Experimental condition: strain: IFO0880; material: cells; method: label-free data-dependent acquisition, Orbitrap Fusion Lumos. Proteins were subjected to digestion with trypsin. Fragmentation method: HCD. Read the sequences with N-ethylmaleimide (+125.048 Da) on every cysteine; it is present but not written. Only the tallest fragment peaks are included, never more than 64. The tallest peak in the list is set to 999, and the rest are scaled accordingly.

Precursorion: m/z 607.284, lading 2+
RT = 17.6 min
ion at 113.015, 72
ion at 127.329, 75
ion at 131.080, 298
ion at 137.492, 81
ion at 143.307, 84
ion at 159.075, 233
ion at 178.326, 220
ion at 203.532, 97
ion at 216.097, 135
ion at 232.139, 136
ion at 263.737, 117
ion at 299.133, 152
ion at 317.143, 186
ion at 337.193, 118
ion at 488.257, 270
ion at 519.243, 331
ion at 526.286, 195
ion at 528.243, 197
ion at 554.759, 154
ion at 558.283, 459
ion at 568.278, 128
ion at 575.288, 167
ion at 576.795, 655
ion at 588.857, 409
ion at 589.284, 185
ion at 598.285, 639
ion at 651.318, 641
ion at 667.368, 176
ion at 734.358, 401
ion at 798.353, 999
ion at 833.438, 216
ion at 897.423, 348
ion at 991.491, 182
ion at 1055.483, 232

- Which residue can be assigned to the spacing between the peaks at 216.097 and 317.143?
  The observed gap, 101.046, agrees with the residue mass of threonine (T), 101.048.

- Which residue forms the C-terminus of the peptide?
  Arginine [R].

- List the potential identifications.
  SAGTVM[Oxidation]YQQGR 99%

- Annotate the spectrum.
  a2 = 131.080 | b2 = 159.075 | b3 = 216.097 | y2 = 232.139 | b4-H2O = 299.133 | b4 = 317.143 | y4 = 488.257 | y9-H2O 2+ = 519.243 | y9 2+ = 528.243 | y10-H2O 2+ = 554.759 | prec-CH4SO 2+ = 575.288 | prec-H2O 2+ = 598.285 | y5 = 651.318 | y6-CH4SO = 734.358 | y6 = 798.353 | y7 = 897.423 | y9-CH4SO = 991.491 | y9 = 1055.483

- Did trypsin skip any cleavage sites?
  Missed cleavages: none.